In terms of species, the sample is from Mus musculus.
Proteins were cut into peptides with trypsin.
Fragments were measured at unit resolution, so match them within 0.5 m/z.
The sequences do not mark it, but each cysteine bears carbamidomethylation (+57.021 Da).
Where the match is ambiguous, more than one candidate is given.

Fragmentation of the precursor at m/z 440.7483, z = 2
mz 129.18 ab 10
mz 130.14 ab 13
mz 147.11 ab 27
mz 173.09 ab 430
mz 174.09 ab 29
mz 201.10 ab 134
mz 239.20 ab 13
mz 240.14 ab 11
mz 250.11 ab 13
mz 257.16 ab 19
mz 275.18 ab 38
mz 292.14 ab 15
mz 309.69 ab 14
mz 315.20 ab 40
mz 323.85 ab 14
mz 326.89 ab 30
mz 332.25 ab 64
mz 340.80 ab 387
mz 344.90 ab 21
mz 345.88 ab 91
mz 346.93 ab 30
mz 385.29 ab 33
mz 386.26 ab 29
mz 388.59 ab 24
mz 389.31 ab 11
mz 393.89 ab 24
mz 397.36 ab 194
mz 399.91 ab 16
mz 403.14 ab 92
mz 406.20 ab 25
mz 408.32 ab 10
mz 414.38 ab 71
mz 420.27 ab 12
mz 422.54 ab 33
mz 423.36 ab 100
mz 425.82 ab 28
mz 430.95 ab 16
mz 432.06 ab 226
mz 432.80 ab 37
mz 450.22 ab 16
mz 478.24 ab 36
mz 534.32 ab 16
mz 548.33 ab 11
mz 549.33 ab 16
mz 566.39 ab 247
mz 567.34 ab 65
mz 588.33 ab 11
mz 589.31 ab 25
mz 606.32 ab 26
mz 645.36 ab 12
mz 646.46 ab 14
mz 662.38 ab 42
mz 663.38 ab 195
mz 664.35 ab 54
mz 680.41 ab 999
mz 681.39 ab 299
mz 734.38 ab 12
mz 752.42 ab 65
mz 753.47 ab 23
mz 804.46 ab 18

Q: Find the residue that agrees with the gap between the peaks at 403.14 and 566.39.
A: Subtraction gives 163.25, which matches the residue mass of tyrosine (Y) (163.06).

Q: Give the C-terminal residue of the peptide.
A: K (lysine).

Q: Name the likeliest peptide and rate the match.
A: SLNYQKK, probability 99%

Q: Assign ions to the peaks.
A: 147.11 y1 +K; 275.18 y2 +K; 403.14 y3 +Q; 566.39 y4 +Y; 680.41 y5 +N; 340.80 y5^2; 397.36 y6^2 +L; 201.10 b2 +SL; 315.20 b3 +N; 478.24 b4 +Y; 606.32 b5 +Q; 385.29 y3-H2O; 662.38 y5-H2O; 663.38 y5-NH3; 589.31 b5-NH3; 173.09 a2; 432.06 p-H2O^2; 567.34 y4 iso1; 664.35 y5-NH3 iso1; 681.39 y5 iso1

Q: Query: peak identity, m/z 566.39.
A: The ion at m/z 566.39 is y4, corresponding to the last 4 residues (YQKK), charge 1+.

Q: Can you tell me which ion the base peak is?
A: m/z 680.41 is assigned as y5, that is, the last 5 residues (NYQKK), charge 1+.

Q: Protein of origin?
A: Methylcrotonoyl-CoA carboxylase beta chain, mitochondrial (Mccc2, Q3ULD5), residues 293 to 299.

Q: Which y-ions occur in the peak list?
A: y1, y2, y3, y4, y5 and y6.